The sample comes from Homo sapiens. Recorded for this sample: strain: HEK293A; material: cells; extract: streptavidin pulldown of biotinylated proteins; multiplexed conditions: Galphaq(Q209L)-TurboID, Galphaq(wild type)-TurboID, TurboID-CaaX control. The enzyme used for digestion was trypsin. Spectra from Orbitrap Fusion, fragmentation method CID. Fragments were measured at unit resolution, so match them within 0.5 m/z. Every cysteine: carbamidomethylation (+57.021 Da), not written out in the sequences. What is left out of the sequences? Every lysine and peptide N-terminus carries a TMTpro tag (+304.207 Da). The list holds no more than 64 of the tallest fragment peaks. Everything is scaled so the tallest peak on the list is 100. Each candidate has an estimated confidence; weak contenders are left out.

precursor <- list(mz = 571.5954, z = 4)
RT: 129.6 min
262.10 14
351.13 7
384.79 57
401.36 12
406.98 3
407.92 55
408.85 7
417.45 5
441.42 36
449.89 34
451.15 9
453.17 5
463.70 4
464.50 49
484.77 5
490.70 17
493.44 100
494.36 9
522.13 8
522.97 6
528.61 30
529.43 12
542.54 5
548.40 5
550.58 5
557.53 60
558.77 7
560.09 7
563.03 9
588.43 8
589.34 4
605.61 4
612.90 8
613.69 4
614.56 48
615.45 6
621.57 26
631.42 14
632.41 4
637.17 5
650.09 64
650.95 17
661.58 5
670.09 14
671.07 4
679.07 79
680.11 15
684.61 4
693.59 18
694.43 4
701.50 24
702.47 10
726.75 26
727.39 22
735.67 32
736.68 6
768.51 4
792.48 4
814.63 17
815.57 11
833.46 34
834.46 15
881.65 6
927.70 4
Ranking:
* VALLLLDQGASPHAAAK [99%]
PTMs: only the fixed ones; Calculated mass: 2282.3607 Da; Matched intensity: 58%; Source protein: Ankyrin-3 (ANK3, Q12955); Location: 613-629; Species: Homo sapiens; Precursor neutral mass: 2282.352 Da; Stretches of unproven order: V1-L3, H13-A16
Matched peaks:
262.10 14 [?]
351.13 7 [?]
384.79 57 [?]
401.36 12 [y5²⁺]
406.98 3 [?]
407.92 55 [?]
408.85 7 [?]
417.45 5 [?]
441.42 36 [?]
449.89 34 [y6²⁺]
451.15 9 [y1]
453.17 5 [?]
463.70 4 [?]
464.50 49 [b6²⁺]
484.77 5 [?]
490.70 17 [y12³⁺]
493.44 100 [y7²⁺]
494.36 9 [?]
522.13 8 [?]
522.97 6 [?]
528.61 30 [y13³⁺ or y8²⁺]
529.43 12 [?]
542.54 5 [?]
548.40 5 [?]
550.58 5 [?]
557.53 60 [y9²⁺]
558.77 7 [?]
560.09 7 [?]
563.03 9 [?]
588.43 8 [b3]
589.34 4 [?]
605.61 4 [?]
612.90 8 [?]
613.69 4 [?]
614.56 48 [b9²⁺]
615.45 6 [?]
621.57 26 [y10²⁺]
631.42 14 [?]
632.41 4 [?]
637.17 5 [?]
650.09 64 [b10²⁺]
650.95 17 [?]
661.58 5 [?]
670.09 14 [y11-H2O²⁺]
671.07 4 [?]
679.07 79 [y11²⁺]
680.11 15 [?]
684.61 4 [?]
693.59 18 [b11²⁺]
694.43 4 [?]
701.50 24 [b4]
702.47 10 [b4 isotope]
726.75 26 [?]
727.39 22 [?]
735.67 32 [y12²⁺]
736.68 6 [?]
768.51 4 [?]
792.48 4 [?]
814.63 17 [b5]
815.57 11 [b5 isotope]
833.46 34 [?]
834.46 15 [?]
881.65 6 [?]
927.70 4 [b6]